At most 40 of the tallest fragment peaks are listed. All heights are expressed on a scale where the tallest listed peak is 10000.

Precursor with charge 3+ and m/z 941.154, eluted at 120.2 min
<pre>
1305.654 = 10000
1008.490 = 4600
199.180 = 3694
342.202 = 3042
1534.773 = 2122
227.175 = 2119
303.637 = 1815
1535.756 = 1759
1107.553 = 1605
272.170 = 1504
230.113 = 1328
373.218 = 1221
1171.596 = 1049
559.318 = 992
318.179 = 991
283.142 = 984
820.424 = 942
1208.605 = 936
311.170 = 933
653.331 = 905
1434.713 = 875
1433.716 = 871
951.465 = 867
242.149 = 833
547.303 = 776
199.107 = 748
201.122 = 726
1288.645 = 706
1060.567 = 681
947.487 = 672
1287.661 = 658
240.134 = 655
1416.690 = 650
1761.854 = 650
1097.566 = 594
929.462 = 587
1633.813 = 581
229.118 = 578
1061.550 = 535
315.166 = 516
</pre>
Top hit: LLDFGSLSNLQVTQPTVGMNFK(+58.01)TPR
Confidence: likely
Could also be: none
Identified fragments: internal-PT (199.107) | a(2) (199.180) | internal-SL (201.122) | b(2) (227.175) | internal-LD (229.118) | internal-TQ (230.113) | internal-LQ (242.149) | y(2) (272.170) | internal-LSN (315.166) | b(3) (342.202) | y(3) (373.218) | y(4) (559.318) | y(11) 2+ (653.331) | y(6) (820.424) | b(9)-H2O (929.462) | b(9) (947.487) | y(7) (951.465) | y(8) (1008.490) | b(10) (1060.567) | y(9) (1107.553) | b(11)-NH3 (1171.596) | y(10) (1208.605) | y(11)-H2O (1287.661) | y(11)-NH3 (1288.645) | y(11) (1305.654) | y(12)-NH3 (1416.690) | y(12) (1433.716) | y(12) isotope (1434.713) | y(13) (1534.773) | y(14) (1633.813)

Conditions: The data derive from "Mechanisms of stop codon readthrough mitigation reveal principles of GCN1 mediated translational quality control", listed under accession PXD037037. The study's record names Caenorhabditis elegans and Homo sapiens. Enzyme used for proteolysis: trypsin. Recorded with HCD fragmentation (instrument: Q Exactive HF).